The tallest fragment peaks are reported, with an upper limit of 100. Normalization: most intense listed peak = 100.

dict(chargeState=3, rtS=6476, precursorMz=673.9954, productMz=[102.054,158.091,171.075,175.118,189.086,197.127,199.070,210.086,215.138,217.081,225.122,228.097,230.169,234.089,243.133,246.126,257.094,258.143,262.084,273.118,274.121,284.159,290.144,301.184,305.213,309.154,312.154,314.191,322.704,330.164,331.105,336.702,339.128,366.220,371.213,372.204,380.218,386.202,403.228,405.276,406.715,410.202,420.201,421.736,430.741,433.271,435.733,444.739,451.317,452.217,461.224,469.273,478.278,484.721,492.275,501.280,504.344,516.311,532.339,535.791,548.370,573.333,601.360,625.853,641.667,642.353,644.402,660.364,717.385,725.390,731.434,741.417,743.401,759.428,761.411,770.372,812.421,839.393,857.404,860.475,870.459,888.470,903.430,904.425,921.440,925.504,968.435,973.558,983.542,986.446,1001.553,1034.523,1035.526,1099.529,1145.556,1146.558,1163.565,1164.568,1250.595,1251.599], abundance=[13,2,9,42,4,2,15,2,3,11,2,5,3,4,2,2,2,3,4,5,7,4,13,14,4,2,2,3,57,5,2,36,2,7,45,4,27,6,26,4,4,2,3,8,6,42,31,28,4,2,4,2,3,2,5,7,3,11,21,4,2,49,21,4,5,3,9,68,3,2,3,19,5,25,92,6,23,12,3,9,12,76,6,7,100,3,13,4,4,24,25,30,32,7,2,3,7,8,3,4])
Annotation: 102.054 -> imm. E; 158.091 -> y1-NH3; 171.075 -> int(TS-H2O); 175.118 -> y1; 189.086 -> int(TS); 199.070 -> int(SE-H2O); 215.138 -> int(EL-CO); 217.081 -> int(SE); 225.122 -> int(EL-H2O); 234.089 -> int(C[Carbamidomethyl]T-CO); 243.133 -> int(EL); 246.126 -> int(LC[Carbamidomethyl]-CO); 258.143 -> int(SGI); 262.084 -> int(C[Carbamidomethyl]T); 273.118 -> y2-NH3; 274.121 -> int(LC[Carbamidomethyl]); 290.144 -> y2; 305.213 -> whole tag; 312.154 -> int(SEL-H2O); 330.164 -> int(SEL); 372.204 -> y7-H2O²⁺; 386.202 -> y3-NH3; 403.228 -> y3; 405.276 -> a1; 433.271 -> b1; 452.217 -> y8-H2O²⁺; 461.224 -> y8²⁺; 504.344 -> a2; 516.311 -> y4; 532.339 -> b2; 573.333 -> y5; 601.360 -> b3-H3PO4; 642.353 -> y6-H2O; 660.364 -> y6; 743.401 -> y7-H2O; 759.428 -> b5-H3PO4; 761.411 -> y7; 770.372 -> b4; 839.393 -> b5-H2O; 857.404 -> b5; 888.470 -> b6-H3PO4; 903.430 -> y8-H2O; 921.440 -> y8; 968.435 -> b6-H2O; 986.446 -> b6; 1001.553 -> b7-H3PO4; 1034.523 -> y9; 1035.526 -> y9 M+1; 1099.529 -> b7; 1145.556 -> y10-H2O; 1146.558 -> y10-H2O M+1; 1163.565 -> y10; 1164.568 -> y10 M+1; 1250.595 -> y11; 1251.599 -> y11 M+1
Suggested sequence: [TMTpro]-QVS[Phospho]ASELC[Carbamidomethyl]TSGILDR
Chance of being right: 99%
Calculated mass: 2018.9669 Da
Bonds covered: 13 of 14
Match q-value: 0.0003
Neutral mass: 2018.964 Da
Order not fixed by the main ion series: S3-A4

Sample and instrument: Sample conditions: fraction: 6. Enzyme used for proteolysis: trypsin. Ion dissociation was performed by HCD.